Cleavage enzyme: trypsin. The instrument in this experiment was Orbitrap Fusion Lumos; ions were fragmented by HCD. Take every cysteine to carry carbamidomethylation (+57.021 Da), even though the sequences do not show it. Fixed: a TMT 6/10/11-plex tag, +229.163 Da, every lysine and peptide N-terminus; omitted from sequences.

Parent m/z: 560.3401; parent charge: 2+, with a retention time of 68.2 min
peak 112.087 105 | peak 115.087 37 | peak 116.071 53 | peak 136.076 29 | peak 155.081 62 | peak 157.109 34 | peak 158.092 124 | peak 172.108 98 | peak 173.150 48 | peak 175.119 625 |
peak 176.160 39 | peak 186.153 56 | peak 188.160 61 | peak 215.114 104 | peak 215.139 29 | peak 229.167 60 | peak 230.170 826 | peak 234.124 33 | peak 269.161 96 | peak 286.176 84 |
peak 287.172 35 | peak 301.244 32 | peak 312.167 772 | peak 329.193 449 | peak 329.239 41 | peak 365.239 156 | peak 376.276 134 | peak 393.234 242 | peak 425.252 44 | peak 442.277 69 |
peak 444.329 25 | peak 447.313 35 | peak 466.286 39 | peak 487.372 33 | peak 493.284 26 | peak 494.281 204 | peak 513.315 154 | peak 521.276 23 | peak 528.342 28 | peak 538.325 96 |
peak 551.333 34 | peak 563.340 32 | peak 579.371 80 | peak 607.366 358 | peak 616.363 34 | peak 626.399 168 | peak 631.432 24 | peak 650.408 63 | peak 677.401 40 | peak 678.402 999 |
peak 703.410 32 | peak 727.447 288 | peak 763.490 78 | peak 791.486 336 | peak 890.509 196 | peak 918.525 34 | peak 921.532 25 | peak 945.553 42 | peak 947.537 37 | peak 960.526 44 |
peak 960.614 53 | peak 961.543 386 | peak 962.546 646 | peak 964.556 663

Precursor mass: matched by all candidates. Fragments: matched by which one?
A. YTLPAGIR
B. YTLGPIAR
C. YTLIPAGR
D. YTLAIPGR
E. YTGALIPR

The answer is D. Matched b and y ions per candidate: 8 for A, 8 for B, 8 for C, 12 for D and 6 for E.

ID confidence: confident, 99%
Matched peaks: imm. R-NH3 = 112.087; imm. Y = 136.076; PG internal = 155.081; y1-H2O = 157.109; y1-NH3 = 158.092; y1 = 175.119; y2-NH3 = 215.114; TL internal = 215.139; cleaved tag = 230.170; TLA internal = 286.176; y3-NH3 = 312.167; y3 = 329.193; a1 = 365.239; b1 = 393.234; y4-NH3 = 425.252; y4 = 442.277; a2 = 466.286; b2 = 494.281; y5 = 513.315; precursor-H2O^2+ = 551.333; a3 = 579.371; b3 = 607.366; y6 = 626.399; a4 = 650.408; b4 = 678.402; y7 = 727.447; a5 = 763.490; b5 = 791.486; b7 = 945.553